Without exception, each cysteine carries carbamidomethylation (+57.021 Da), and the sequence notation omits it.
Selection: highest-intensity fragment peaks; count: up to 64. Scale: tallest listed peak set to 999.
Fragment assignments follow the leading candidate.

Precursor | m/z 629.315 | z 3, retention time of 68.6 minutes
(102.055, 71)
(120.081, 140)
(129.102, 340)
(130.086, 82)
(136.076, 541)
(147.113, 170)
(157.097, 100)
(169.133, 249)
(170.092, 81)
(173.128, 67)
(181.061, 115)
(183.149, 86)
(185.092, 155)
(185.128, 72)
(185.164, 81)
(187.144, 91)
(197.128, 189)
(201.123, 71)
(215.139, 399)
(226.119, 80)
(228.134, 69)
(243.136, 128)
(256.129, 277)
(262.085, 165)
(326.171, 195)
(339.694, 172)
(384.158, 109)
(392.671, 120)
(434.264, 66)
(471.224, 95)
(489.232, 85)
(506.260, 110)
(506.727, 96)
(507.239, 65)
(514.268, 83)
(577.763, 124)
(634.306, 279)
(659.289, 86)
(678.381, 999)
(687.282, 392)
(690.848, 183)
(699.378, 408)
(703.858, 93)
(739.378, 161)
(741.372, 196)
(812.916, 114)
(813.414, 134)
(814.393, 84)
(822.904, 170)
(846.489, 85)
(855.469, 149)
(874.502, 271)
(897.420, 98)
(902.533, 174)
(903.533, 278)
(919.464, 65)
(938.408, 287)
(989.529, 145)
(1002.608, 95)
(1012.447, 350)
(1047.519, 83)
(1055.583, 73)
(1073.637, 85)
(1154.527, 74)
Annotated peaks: 147.11 y1, 434.26 y4, 678.38 y6, 339.69 y6^2, 874.50 y8, 989.53 y9, 687.28 b6, 392.67 b7^2, 897.42 b8, 1012.45 b9, 506.73 b9^2, 129.10 y1-18, 130.09 y1-17, 813.41 y15-18^2, 384.16 b7-17^2, 659.29 a6, 326.17 int. PID, 489.23 int. YPID, 120.08 imm(F), 136.08 imm(Y)
Peptide call: NQSHGYPIDPVPFTSVK (confidence 90%)
Elemental formula: C86H128N22O26
Monoisotopic mass: 1884.9370 Da
Share of listed intensity explained: 43%
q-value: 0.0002
Order taken from the database: N1-Y6, P10-V11, P12-F13, T14-V16

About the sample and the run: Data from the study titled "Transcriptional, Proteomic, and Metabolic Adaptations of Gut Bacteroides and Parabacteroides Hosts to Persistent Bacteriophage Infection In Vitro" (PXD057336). Digestion was done with trypsin. Instrument: Orbitrap Exploris 480; fragmentation: HCD.